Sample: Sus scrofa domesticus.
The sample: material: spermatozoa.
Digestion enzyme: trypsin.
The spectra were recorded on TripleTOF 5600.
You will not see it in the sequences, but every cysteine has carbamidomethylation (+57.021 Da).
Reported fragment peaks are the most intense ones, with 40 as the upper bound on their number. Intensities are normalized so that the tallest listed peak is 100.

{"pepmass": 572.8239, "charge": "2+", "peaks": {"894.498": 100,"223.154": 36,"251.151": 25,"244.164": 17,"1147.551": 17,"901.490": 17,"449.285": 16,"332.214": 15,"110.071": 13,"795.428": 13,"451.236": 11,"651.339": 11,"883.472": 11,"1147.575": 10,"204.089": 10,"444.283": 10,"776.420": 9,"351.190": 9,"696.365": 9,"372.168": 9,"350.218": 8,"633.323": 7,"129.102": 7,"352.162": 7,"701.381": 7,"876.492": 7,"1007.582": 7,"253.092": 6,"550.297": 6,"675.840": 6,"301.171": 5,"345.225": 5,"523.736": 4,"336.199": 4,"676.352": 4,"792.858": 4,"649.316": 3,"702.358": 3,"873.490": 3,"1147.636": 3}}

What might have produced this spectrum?
HIVVHDVTPK, highly likely, 90%

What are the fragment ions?
ion	m/z
Imm-H	110.071
y1-18	129.102
a2	223.154
y2	244.164
b2	251.151
internal HD	253.092
b3-18	332.214
b3	350.218
b6(2+)	351.190
internal VHD	352.162
y4	444.283
b4	449.285
y6	696.365
b6	701.381
y7	795.428
a8	873.490
y8-18	876.492
b8-18	883.472
y8	894.498
b8	901.490
y9	1007.582

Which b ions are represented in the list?
b2, b3, b4, b6 and b8.

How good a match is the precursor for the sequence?
The calculated m/z equals 572.8273; accordingly, the error equals -5.9 ppm.

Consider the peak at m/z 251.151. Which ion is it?
Assignment for m/z 251.151: b2, i.e. the first 2 residues (HI), charge 1+.